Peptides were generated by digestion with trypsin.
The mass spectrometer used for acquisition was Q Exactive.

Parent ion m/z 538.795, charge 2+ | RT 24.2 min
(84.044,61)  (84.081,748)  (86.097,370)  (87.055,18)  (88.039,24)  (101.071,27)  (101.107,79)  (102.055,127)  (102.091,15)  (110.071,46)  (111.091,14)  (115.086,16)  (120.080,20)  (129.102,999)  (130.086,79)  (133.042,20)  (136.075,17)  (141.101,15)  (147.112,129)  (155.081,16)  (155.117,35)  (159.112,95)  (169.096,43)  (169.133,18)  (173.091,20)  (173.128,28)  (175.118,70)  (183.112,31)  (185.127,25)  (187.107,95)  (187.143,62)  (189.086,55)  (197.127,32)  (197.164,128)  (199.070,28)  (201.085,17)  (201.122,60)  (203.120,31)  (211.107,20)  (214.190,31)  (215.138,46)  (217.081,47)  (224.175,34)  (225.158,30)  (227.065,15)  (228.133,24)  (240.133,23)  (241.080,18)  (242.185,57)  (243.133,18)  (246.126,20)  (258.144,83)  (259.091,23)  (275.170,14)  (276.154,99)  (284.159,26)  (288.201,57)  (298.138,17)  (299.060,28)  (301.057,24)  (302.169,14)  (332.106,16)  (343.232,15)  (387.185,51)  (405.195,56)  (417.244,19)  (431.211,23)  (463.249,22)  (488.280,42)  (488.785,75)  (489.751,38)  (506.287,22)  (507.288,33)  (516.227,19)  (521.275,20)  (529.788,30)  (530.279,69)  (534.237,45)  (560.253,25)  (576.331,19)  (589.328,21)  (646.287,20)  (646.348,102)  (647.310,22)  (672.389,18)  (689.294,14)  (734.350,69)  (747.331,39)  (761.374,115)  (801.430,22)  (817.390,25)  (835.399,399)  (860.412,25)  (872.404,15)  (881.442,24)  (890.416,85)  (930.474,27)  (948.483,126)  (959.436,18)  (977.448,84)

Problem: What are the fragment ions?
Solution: 129.102 is y1-H2O, 84.081 is immonium K-NH3, 835.399 is y7, 86.097 is immonium L/I, 147.112 is y1, 102.055 is immonium E, 948.483 is y8, 276.154 is y2, 258.144 is y2-H2O, 101.107 is a1, 130.086 is y1-NH3, 530.279 is p-NH3²⁺, 734.350 is y6, 84.044 is immonium E-H2O, 242.185 is b2, 405.195 is y3, 387.185 is y3-H2O, 534.237 is y4, 224.175 is b2-H2O, 214.190 is a2, 529.788 is p-H2O²⁺, 225.158 is b2-NH3, 930.474 is b8, 284.159 is int. ITS-H2O, 817.390 is y7-H2O, 431.211 is int. TSLE, 801.430 is b7, 516.227 is y4-H2O, 672.389 is b6, 343.232 is b3, 302.169 is int. ITS

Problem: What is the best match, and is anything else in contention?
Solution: KITSLEEEK 99%